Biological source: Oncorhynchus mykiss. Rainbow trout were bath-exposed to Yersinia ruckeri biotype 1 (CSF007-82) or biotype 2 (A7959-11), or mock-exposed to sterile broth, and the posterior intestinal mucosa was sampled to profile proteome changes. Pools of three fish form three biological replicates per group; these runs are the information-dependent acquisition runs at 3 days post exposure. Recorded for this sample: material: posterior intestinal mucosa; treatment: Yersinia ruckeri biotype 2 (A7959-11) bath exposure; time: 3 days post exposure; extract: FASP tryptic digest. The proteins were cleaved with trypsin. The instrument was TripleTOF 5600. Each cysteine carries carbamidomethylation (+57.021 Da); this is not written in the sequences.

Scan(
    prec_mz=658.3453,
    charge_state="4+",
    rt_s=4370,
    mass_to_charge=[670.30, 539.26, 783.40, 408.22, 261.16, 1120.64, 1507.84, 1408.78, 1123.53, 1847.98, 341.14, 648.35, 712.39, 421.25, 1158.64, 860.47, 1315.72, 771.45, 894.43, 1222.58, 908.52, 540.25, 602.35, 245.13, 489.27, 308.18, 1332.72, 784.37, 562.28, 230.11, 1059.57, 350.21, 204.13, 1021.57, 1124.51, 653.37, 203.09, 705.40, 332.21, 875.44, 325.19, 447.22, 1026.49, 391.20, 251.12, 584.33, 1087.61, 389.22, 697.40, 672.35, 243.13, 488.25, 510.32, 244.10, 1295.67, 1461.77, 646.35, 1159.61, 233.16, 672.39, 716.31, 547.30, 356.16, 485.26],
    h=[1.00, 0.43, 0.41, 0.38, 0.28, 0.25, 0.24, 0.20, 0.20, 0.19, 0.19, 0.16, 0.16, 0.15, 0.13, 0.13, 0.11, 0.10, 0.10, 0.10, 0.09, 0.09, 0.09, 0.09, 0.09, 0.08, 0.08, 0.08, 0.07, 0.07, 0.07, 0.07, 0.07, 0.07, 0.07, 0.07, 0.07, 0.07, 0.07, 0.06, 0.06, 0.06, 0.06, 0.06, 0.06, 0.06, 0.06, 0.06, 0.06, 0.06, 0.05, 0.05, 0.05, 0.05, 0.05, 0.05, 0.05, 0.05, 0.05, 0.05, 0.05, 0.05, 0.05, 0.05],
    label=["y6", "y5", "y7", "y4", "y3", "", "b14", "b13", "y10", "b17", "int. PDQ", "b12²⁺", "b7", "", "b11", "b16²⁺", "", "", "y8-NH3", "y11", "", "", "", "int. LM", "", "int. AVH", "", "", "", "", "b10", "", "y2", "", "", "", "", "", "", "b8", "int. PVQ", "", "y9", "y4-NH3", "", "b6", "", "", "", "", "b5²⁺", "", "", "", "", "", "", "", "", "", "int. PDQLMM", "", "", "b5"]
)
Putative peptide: AMGKPVQYLAVHIVPDQLMMFGGK, 99%
Molecular formula: C120H192N30O30S3; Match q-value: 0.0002; Neutral mass: 2629.352 Da